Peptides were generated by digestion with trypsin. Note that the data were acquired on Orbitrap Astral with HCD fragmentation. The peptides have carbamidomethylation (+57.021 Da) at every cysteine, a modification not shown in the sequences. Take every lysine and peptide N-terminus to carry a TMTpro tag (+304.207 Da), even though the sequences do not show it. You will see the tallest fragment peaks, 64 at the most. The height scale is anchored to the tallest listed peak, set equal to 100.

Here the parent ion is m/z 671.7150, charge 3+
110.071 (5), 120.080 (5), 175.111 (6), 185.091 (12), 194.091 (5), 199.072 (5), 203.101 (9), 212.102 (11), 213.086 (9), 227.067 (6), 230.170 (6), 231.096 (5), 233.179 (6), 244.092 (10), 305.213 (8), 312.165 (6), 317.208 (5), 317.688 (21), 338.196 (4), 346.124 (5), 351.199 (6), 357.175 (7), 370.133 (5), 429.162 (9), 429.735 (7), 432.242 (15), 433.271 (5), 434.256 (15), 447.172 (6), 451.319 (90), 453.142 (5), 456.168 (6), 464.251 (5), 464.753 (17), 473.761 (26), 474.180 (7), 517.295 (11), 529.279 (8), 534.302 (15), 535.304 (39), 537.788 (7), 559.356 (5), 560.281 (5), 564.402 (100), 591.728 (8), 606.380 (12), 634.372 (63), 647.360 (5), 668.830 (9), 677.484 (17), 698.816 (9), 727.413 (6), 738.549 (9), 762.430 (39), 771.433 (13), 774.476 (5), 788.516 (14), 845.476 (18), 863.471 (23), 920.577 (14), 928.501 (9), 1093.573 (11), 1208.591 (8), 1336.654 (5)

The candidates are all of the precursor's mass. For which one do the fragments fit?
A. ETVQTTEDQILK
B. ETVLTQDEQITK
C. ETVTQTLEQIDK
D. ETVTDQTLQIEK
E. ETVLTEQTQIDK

Selected: A, ETVQTTEDQILK. Compare the matched b and y ions: 12 for A, 4 for B, 5 for C, 4 for D and 4 for E.

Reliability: 0.99
Annotated peaks: y1 +K = 451.32; y2 +L = 564.40; y3 +I = 677.48; y5 +DQ = 920.58; b1 +E = 434.26; b2 +T = 535.30; b3 +V = 634.37; b4 +Q = 762.43; b5 +T = 863.47; b7 +TE = 1093.57; b8 +D = 1208.59; b9 +Q = 1336.65; y4-NH3 = 788.52; b2-H2O = 517.30; a3 = 606.38; int(TT-H2O) = 185.09; int(TT) = 203.10; int(TE-H2O) = 213.09; int(TE) = 231.10; int(DQ) = 244.09; int(TED) = 346.12; int(DQI) = 357.18; int(TTED) = 447.17; int(TEDQ) = 474.18; whole tag = 305.21